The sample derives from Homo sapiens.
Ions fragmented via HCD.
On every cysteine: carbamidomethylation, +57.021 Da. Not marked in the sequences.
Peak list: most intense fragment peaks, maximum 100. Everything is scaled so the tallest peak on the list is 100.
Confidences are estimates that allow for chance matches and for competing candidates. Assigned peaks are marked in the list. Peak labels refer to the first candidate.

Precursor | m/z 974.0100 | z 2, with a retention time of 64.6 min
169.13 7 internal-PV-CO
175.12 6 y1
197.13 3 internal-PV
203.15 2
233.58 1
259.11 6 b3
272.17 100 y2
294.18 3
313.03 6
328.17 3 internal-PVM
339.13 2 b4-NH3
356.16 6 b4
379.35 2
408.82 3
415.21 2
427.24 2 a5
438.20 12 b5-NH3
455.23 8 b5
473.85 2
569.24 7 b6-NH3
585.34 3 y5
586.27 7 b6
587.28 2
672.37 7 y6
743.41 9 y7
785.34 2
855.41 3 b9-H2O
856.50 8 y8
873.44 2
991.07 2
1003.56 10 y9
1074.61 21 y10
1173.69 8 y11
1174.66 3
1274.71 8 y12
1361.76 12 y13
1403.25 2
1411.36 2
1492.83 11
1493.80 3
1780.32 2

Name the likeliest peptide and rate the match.
SGNPVMSTVAFLASVVDPR
How sure: 99%

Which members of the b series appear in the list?
b3, b4, b5 and b6.

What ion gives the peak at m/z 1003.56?
The ion observed at m/z 1003.56 is y9. It represents the last 9 residues (FLASVVDPR), charge 1+.

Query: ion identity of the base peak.
The m/z 272.17 peak is y2, meaning the last 2 residues (PR), charge 1+.

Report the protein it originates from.
SWI/SNF complex subunit SMARCC1 (SMARCC1, Q92922), residues 691 to 709; the same sequence is also encoded elsewhere (other genes: 1).